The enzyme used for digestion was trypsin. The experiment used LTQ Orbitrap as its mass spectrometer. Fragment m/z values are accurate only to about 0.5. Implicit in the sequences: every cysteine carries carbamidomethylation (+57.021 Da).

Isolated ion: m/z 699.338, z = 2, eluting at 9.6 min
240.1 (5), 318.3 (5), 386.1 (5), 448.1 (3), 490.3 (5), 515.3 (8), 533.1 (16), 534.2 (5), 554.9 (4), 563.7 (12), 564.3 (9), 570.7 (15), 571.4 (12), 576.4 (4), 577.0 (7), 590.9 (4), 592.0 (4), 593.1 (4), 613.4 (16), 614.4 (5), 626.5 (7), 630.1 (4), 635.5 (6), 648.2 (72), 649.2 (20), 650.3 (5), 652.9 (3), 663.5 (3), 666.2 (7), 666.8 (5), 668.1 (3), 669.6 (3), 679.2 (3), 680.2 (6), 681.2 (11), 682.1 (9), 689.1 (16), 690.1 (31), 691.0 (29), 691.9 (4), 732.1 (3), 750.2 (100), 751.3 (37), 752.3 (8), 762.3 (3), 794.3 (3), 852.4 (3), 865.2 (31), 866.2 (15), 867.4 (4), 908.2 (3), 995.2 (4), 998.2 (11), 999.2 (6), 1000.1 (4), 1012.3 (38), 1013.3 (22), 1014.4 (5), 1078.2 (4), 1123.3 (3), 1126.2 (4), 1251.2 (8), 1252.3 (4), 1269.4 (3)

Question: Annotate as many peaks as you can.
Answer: 240.1 [b_3-H2O] | 533.1 [b_5] | 534.2 [b_5 13C] | 570.7 [y_10^2] | 630.1 [b_6-H2O] | 648.2 [b_6] | 649.2 [b_6 13C] | 690.1 [precursor-H2O^2] | 732.1 [y_7-H2O] | 750.2 [y_7] | 751.3 [y_7 13C] | 865.2 [y_8] | 866.2 [y_8 13C] | 908.2 [b_8] | 1012.3 [y_9] | 1013.3 [y_9 13C] | 1123.3 [b_10]

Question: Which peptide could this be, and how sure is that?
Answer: AGEKFDPYSQGAK, probability 99%

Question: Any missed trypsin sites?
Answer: Yes: after K4 (1 in all).

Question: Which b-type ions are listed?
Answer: b5, b6, b8 and b10.

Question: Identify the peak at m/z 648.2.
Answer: m/z 648.2 = b_6; the first 6 residues (AGEKFD), charge 1+.

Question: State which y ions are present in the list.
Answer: y7, y8, y9 and y10.